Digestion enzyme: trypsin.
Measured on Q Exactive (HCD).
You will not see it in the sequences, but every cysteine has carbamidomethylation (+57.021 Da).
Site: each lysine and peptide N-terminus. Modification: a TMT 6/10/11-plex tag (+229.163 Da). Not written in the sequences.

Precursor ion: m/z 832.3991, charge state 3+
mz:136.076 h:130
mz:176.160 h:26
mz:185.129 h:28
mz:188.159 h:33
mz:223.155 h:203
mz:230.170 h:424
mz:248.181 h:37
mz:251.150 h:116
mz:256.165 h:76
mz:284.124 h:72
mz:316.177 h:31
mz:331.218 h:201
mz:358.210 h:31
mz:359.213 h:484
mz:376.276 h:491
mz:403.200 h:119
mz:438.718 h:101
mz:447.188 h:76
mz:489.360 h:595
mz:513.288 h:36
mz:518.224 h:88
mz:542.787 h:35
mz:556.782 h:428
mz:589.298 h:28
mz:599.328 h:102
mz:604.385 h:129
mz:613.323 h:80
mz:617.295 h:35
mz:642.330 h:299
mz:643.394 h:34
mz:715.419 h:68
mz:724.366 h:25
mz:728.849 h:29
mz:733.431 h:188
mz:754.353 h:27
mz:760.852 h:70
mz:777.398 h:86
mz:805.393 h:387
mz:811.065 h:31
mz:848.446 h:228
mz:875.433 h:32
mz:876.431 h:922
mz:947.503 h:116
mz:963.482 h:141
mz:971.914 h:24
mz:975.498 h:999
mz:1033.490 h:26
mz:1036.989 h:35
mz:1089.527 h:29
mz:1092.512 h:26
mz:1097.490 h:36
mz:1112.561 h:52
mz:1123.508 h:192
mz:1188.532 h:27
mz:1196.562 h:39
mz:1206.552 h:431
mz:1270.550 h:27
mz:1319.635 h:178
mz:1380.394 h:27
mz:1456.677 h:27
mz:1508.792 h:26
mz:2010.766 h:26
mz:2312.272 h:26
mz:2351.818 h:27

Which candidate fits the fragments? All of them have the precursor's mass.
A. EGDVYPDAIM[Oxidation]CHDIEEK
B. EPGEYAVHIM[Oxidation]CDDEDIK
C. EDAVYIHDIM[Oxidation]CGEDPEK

EPGEYAVHIM[Oxidation]CDDEDIK, labeled B.

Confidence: 99%
Ions assigned: 136.076 (Imm-Y), 223.155 (internal HI-CO), 230.170 (tag ion), 251.150 (internal HI), 284.124 (internal PGE), 331.218 (a1), 358.210 (y4-H2O²⁺), 359.213 (b1), 376.276 (y1), 447.188 (internal PGEY), 489.360 (y2), 513.288 (b3), 518.224 (internal PGEYA), 556.782 (b8²⁺), 604.385 (y3), 613.323 (b9²⁺), 617.295 (internal PGEYAV), 642.330 (b4), 715.419 (y4-H2O), 728.849 (y10-CH4SO²⁺), 733.431 (y4), 760.852 (y10²⁺), 777.398 (a5), 805.393 (b5), 811.065 (prec-CH4SO³⁺), 876.431 (b6), 947.503 (a7), 963.482 (y6), 975.498 (b7), 1112.561 (b8), 1123.508 (y7), 1206.552 (y8-CH4SO), 1270.550 (y8), 1319.635 (y9-CH4SO)